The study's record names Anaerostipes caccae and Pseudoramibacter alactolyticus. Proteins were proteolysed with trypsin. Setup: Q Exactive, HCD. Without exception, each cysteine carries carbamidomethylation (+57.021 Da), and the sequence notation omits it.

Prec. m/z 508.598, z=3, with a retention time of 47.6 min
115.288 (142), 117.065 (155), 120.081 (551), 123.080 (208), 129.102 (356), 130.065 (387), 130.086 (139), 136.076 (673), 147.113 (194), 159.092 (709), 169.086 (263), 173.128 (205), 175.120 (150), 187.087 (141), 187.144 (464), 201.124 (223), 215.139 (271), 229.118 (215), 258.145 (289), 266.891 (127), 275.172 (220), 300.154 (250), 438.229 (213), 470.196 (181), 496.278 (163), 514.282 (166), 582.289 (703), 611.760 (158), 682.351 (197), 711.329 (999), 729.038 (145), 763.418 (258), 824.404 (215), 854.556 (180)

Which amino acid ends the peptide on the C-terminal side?
K (lysine).

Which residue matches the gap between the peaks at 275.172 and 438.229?
The gap amounts to 163.057; the matching residue is tyrosine (Y) at residue mass 163.063.

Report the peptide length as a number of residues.
Its length is 13 residues.

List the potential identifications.
LTVEAWIEGSYQK
Conf.: secure
Could also be: nothing close

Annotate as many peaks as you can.
129.102: y1-H2O, 130.086: y1-NH3, 136.076: immonium Y, 147.113: y1, 159.092: immonium W, 173.128: int. TV-CO, 187.144: a2, 201.124: int. TV, 215.139: b2, 229.118: int. VE, 258.145: y2-NH3, 275.172: y2, 300.154: int. VEA, 438.229: y3, 496.278: b5-H2O, 514.282: b5, 582.289: y5, 682.351: b6-H2O, 711.329: y6, 824.404: y7

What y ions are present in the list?
y1, y2, y3, y5, y6 and y7.